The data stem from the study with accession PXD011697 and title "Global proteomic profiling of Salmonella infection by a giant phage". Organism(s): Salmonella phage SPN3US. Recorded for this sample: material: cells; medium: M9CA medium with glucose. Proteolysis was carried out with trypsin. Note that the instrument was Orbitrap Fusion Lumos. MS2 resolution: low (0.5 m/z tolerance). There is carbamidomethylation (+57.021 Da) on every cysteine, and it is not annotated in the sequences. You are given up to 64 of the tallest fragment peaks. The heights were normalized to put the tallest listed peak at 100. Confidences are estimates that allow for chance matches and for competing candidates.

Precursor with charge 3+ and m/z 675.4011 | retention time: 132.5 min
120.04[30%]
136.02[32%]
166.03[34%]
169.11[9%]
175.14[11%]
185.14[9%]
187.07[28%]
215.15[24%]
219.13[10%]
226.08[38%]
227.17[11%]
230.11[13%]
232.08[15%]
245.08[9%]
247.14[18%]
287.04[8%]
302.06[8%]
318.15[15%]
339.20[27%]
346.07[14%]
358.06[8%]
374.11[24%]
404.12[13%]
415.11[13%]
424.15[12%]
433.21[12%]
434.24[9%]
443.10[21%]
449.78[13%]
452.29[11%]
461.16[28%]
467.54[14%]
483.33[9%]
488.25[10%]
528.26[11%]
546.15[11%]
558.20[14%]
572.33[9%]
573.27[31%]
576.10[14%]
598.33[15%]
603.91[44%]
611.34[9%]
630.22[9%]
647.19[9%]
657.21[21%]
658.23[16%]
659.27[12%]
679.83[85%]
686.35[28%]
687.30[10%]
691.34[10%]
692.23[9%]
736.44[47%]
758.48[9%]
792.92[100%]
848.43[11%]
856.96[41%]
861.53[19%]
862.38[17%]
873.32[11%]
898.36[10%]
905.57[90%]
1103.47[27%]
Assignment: ITPQLLPVIDLLIGNLGGR plus a sodium ion in place of a proton (+21.982 Da), site not determined - probable, 90%
Source protein: Uncharacterized protein (SPN3US_0013, G5DEA6)
Residues: 150-168
Protein's organism: Salmonella phage
Measured neutral mass: 2023.181 Da
Ion assignments:
y1	175.14
y2	232.08
y6	573.27
y7	686.35
y13(2+)	679.83
y14(2+)	736.44
y15(2+)	792.92
y16(2+)	856.96
y17(2+)	905.57
b2	215.15
b9(2+)	488.25
a2	187.07
y7 M+1	687.30